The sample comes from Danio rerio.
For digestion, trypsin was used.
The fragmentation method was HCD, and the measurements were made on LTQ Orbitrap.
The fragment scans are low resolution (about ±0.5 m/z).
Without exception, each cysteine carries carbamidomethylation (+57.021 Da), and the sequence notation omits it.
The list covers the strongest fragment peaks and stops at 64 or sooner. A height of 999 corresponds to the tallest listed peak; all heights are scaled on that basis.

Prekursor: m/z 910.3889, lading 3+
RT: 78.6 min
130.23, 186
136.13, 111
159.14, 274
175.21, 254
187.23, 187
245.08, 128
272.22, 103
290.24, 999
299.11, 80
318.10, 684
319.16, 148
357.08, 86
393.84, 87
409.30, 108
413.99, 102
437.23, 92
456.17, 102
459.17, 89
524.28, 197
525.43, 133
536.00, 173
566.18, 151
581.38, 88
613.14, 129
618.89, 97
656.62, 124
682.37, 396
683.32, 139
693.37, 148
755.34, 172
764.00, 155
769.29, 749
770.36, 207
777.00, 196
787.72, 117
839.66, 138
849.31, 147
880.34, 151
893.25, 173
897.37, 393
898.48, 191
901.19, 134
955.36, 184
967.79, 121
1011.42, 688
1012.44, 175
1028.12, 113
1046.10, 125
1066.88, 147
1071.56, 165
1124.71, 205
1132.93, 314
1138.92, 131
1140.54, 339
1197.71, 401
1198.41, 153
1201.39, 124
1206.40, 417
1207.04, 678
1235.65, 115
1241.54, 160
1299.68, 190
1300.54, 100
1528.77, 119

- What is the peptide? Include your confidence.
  {"MWFDNQIHEADTTENQSGTSFDR": "confident, 99%"}

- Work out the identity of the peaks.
  175.21: y1+; 290.24: y2+; 437.23: y3+; 524.28: y4+; 682.37: y6+; 769.29: y7+; 897.37: y8+; 1011.42: y9+; 1140.54: y10+; 1241.54: y11+; 1528.77: y14+; 1132.93: y20++; 1206.40: y21++; 1299.68: y22++; 318.10: b2+; 1201.39: b9+; 272.22: y2-H2O+; 880.34: y8-NH3+; 1197.71: y21-H2O++; 159.14: imm(W); 683.32: y6+ iso1; 770.36: y7+ iso1; 898.48: y8+ iso1; 1012.44: y9+ iso1

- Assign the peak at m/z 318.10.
  That peak, m/z 318.10, is b2+: the first 2 residues (MW), charge 1+.

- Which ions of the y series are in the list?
  y1, y2, y3, y4, y6, y7, y8, y9, y10, y11, y14, y20, y21 and y22.